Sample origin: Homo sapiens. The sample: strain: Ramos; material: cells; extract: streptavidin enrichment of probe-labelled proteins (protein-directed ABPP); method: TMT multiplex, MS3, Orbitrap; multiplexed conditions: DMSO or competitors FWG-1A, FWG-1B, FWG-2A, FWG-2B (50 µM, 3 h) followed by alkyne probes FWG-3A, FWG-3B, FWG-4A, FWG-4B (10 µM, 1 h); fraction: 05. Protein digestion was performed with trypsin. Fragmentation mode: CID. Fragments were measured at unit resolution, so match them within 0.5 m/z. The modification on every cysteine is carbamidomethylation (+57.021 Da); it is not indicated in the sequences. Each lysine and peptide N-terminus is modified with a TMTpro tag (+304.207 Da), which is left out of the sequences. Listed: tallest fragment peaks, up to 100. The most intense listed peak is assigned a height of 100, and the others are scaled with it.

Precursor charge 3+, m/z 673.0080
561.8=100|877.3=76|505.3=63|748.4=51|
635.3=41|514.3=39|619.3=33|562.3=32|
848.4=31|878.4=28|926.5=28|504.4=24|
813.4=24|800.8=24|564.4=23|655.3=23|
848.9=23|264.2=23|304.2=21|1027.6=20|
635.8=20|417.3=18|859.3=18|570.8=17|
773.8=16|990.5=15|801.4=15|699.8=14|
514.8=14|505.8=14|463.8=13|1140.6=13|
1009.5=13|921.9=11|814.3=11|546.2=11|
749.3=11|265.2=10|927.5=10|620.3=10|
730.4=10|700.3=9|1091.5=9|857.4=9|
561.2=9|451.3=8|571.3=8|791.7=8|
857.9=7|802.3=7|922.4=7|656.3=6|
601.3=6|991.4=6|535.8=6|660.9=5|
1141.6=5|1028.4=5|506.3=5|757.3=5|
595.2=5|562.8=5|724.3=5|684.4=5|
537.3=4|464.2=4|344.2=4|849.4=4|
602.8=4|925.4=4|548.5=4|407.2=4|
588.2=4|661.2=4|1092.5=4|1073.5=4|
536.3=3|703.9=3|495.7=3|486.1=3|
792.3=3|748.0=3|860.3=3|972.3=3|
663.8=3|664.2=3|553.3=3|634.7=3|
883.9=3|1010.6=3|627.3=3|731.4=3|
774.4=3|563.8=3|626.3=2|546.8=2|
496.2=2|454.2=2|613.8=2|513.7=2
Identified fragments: 304.2 y(2) +ER, 417.3 y(3) +I, 504.4 y(4) +S, 619.3 y(5) +D, 748.4 y(6) +E, 877.3 y(7) +E, 990.5 y(8) +L, 495.7 y(8)^2+, 1091.5 y(9) +T, 546.2 y(9)^2+, 602.8 y(10)^2+ +I, 553.3 b(2) +TF, 684.4 b(3) +M, 813.4 b(4) +E, 926.5 b(5) +I, 1027.6 b(6) +T, 514.3 b(6)^2+, 1140.6 b(7) +L, 570.8 b(7)^2+, 635.3 b(8)^2+ +E, 699.8 b(9)^2+ +E, 800.8 b(11)^2+ +DS, 857.4 b(12)^2+ +I, 921.9 b(13)^2+ +E, 601.3 y(5)-18, 730.4 y(6)-18, 859.3 y(7)-18, 1073.5 y(9)-18, 1009.5 b(6)-18, 561.8 b(7)-18^2+, 848.4 b(12)-18^2+, 620.3 y(5) M+1, 749.3 y(6) M+1, 814.3 b(4) M+1, 860.3 y(7)-18 M+1, 878.4 y(7) M+1, 927.5 b(5) M+1, 991.4 y(8) M+1, 1010.6 b(6)-18 M+1, 1028.4 b(6) M+1, 1092.5 y(9) M+1, 1141.6 b(7) M+1
Best match: TFMEITLEEDSIER, very strong, 99%
Elemental formula: C81[13C]7H142N18[15N]2O31S | Monoisotopic mass: 2016.0046 Da | Precursor error: -1.2 ppm | Backbone bonds with an ion: 12 of 13 | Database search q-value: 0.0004 | Source protein: Condensin-2 complex subunit G2 (NCAPG2, Q86XI2) | Residues: 1114-1127 | Species: Homo sapiens | Order taken from the database: T1-F2